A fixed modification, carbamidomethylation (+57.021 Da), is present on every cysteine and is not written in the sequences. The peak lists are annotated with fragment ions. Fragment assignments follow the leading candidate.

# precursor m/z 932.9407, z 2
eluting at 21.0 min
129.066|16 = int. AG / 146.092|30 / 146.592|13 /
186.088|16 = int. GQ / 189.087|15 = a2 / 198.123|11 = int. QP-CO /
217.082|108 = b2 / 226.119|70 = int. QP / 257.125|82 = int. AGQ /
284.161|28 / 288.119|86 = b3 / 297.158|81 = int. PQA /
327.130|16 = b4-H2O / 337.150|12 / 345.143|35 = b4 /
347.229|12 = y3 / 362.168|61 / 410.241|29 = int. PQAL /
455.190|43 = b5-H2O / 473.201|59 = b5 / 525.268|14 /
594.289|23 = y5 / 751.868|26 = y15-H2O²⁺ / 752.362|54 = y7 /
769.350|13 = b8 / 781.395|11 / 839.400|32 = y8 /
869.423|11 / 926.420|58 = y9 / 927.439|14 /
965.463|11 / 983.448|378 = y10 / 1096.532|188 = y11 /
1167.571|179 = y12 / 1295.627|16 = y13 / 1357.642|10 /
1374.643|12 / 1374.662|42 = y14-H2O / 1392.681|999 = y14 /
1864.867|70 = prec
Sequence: SEAGQPQALGSSGTCSSLK
Conf.: high
Could also be: nothing close
Modifications: only the fixed ones
Molecular formula: C74H125N23O31S
Precursor error: +1.9 ppm
Share of listed intensity explained: 92%
Precursor neutral mass: 1863.867 Da
Cleavage: one end was not made by the enzyme

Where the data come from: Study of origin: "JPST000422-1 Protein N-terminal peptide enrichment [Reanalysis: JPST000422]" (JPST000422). Development of CHAMP, a method enriching protein N-terminal peptides by TrypN digestion followed by strong cation exchange chromatography without chemical derivatization. These runs are gradient SCX fractions of TrypN-digested HEK293T cell lysate peptides, each analysed by nanoLC-MS/MS to map where N-terminal and internal peptides elute. Sample details: run type: fraction series; organism: Homo sapiens; strain: HEK293T; material: cells; extract: TrypN digest, SCX salt gradient fractionation; fraction: SCX fraction 15. The digestion used trypsin. Analysis was carried out on Orbitrap Fusion Lumos.